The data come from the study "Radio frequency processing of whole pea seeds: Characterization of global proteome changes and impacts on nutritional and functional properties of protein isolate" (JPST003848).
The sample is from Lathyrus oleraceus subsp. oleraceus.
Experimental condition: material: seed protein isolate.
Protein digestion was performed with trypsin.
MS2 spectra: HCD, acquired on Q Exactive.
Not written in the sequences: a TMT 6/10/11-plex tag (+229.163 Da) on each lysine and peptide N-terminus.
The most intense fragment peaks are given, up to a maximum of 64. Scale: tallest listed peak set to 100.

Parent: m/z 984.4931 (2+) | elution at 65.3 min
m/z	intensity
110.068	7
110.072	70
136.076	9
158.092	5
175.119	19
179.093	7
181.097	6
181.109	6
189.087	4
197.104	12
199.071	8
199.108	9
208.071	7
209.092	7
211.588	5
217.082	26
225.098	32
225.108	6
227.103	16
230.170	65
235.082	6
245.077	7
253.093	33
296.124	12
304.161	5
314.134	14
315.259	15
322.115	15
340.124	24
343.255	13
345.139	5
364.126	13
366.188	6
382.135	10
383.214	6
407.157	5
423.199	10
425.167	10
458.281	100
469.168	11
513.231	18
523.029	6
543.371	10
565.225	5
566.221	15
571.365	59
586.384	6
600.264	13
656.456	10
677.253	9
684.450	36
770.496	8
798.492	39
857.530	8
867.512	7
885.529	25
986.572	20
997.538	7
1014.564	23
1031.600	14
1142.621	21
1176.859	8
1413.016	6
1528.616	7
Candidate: LDLLNSEQPESHDEL, 0.99
PTMs: only the fixed ones | Formula: C81[13C]4H135N20[15N]O32 | Precursor error: +1.5 ppm | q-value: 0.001
Peak labels: 110.072: imm H, 189.087: int(SE-CO), 197.104: int(SH-CO), 199.071: int(SE-H2O), 199.108: int(PE-CO), 209.092: int(PE-H2O), 217.082: int(SE), 225.098: int(SH), 227.103: int(PE), 230.170: intact tag, 245.077: int(DE), 253.093: int(HD), 296.124: int(PES-H2O), 314.134: int(PES), 315.259: a1, 322.115: int(SHD-H2O), 340.124: int(SHD), 343.255: b1, 345.139: int(SEQ), 364.126: int(HDE-H2O), 382.135: int(HDE), 458.281: b2, 469.168: int(ESHD), 513.231: y4, 543.371: a3, 566.221: int(PESHD), 571.365: b3, 600.264: y5, 656.456: a4, 684.450: b4, 770.496: a5, 798.492: b5, 857.530: a6, 867.512: b6-H2O, 885.529: b6, 986.572: a7, 997.538: b7-NH3, 1014.564: b7, 1142.621: b8